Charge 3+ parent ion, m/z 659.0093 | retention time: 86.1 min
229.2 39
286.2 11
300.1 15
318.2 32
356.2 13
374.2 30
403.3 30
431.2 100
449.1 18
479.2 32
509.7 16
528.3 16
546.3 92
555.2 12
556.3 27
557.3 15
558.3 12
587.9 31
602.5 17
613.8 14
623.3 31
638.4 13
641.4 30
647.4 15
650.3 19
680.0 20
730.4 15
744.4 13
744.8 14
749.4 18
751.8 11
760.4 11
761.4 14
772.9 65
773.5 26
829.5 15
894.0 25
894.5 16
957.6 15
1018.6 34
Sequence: TSELGELARPTAFGAGLER
Conf.: 99%
Next best: -
Mods: none
Chemical formula: C85H139N25O29
Monoisotopic mass: 1974.0171 Da
Bonds covered: 11 of 18
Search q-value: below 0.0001
Order not shown by the fragments: T1-S2, P10-A12, G14-A15, G16-R19
Ion assignments:
602.5 → y6
749.4 → y7
1018.6 → y10
587.9 → y11(2+)
623.3 → y12(2+)
680.0 → y13(2+)
744.8 → y14(2+)
772.9 → y15(2+)
829.5 → y16(2+)
894.0 → y17(2+)
318.2 → b3
431.2 → b4
730.4 → b7
957.6 → b9
479.2 → b9(2+)
613.8 → b12(2+)
751.8 → b15(2+)
286.2 → y2-18
403.3 → a4
509.7 → y10(2+) or y15-18(3+)

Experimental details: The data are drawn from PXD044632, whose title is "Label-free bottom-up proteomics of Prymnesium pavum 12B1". Source species: Prymnesium parvum. Experimental condition: strain: 12B1; material: lyophilized cell pellet; extract: tryptic peptides (urea/SDS lysate). Digestion protease: trypsin. The instrument in this experiment was Orbitrap Fusion; ions were fragmented by CID. Expect fragment mass errors of up to 0.5 m/z.